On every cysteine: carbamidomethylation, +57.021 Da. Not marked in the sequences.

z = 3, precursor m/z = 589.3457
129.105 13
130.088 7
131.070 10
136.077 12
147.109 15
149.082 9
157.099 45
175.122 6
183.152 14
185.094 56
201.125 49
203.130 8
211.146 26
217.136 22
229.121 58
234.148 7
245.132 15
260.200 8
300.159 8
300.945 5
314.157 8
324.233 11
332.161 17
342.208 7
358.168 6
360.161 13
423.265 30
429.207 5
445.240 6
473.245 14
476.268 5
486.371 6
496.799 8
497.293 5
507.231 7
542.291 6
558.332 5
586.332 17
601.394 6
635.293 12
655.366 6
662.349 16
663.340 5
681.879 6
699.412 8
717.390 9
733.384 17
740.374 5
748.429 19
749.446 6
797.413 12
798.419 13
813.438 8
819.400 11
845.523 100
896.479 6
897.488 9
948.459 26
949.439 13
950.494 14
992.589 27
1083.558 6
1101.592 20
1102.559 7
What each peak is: 234.148 (y(2) +SK), 662.349 (y(6)), 733.384 (y(7) +A), 1101.592 (y(11)), 229.121 (b(2) +DL), 342.208 (b(3) +L), 129.105 (y(1)-H2O), 130.088 (y(1)-NH3), 542.291 (y(11)-H2O^2), 201.125 (a(2))
Likeliest peptide: DLLPLLPGTIAGEIESK, probability 90%
Monoisotopic mass: 1764.9873 Da; Precursor error: +15.8 ppm; Share of listed intensity explained: 21%; Bond coverage: 6 of 16; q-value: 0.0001; Source protein: Integrin beta-8 (ITGB8, P26012); Precursor neutral mass: 1765.015 Da

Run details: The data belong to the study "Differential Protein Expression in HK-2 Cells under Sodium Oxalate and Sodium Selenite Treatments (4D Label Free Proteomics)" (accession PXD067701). Species of origin: Homo sapiens. Recorded for this sample: strain: HK-2; material: cells. Protease: trypsin. The spectra come from Q Exactive, and fragmentation was by HCD.